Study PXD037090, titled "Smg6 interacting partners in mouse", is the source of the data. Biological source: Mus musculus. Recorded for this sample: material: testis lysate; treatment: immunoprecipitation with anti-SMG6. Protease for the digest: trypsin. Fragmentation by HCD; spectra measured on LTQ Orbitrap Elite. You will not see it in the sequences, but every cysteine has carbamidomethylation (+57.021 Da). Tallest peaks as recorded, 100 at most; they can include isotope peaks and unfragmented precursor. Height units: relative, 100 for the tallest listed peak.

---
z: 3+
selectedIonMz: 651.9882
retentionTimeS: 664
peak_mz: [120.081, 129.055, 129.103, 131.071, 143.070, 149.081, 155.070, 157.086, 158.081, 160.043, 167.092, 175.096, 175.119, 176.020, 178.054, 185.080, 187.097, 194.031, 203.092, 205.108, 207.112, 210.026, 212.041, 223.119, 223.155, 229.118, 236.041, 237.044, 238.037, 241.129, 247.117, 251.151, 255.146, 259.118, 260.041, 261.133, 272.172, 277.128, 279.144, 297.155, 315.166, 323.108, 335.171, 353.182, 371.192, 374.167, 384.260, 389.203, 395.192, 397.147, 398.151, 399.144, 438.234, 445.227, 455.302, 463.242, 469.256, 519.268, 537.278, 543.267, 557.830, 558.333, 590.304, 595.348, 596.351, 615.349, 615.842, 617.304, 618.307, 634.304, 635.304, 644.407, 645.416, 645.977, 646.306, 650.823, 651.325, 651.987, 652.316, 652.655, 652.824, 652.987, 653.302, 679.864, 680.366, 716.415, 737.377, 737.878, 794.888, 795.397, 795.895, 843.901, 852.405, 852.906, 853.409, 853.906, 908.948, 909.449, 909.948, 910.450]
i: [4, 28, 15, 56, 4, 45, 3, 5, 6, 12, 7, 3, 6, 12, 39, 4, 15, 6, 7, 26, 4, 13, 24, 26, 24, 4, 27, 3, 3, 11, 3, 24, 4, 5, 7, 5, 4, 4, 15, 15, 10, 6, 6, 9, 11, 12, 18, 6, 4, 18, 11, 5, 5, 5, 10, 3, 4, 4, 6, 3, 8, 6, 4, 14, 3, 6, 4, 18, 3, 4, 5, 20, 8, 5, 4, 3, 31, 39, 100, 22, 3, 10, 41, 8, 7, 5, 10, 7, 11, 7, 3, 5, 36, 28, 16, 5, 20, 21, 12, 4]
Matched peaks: 175.119 y(1) | 272.172 y(2) | 716.415 y(6) | 557.830 y(9)^2 | 615.349 y(10)^2 | 679.864 y(11)^2 | 737.377 y(12)^2 | 794.888 y(13)^2 | 852.405 y(14)^2 | 908.948 y(15)^2 | 251.151 b(2) | 255.146 y(2)-NH3 | 223.155 a(2) | 645.977 prec-H2O^3 | 651.987 prec^3 | 558.333 y(9)^2 M+1 | 646.306 prec-H2O^3 M+1 | 680.366 y(11)^2 M+1 | 737.878 y(12)^2 M+1 | 795.397 y(13)^2 M+1 | 795.895 y(13)^2 M+2 | 852.906 y(14)^2 M+1 | 853.409 y(14)^2 M+2 | 853.906 y(14)^2 M+3 | 909.449 y(15)^2 M+1 | 909.948 y(15)^2 M+2 | 910.450 y(15)^2 M+3
Putative peptide: HLDDDEDRKNPAYIPR
Confidence in the match: near certain, 99%
Intensity explained: 26%
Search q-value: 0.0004
Neutral mass: 1952.943 Da